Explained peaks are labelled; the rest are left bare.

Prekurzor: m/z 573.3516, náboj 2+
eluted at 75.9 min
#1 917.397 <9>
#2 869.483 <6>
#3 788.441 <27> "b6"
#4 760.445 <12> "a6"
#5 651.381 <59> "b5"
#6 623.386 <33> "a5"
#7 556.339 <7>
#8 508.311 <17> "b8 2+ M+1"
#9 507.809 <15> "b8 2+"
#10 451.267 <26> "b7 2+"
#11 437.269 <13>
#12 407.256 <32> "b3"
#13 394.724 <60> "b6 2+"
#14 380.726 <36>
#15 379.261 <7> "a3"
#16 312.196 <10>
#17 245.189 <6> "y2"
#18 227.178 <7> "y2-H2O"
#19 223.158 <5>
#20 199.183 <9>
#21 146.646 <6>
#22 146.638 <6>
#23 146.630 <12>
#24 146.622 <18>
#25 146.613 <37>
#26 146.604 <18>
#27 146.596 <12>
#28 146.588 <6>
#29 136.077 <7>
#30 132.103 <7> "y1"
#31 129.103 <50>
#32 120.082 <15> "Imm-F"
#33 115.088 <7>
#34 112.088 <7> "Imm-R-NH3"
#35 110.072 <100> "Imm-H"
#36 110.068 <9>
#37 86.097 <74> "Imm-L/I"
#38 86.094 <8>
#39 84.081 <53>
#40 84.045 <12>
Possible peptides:
#1 RIHPFHILI 0.99
Modifications: none | Precursor mass error: +1.5 ppm | Explained intensity: 59% | Bonds covered: 5 of 8 | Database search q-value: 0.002 | From protein: RNA-binding protein RO60 (RO60, P10155) | Position in protein: 318-326 | Neutral mass: 1144.689 Da | Residues the ladder does not order: R1-H3, P4-F5

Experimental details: organism=Homo sapiens. No digest: the peptides were measured without adding a protease. Instrument used: Orbitrap Fusion. Fragmentation used: HCD.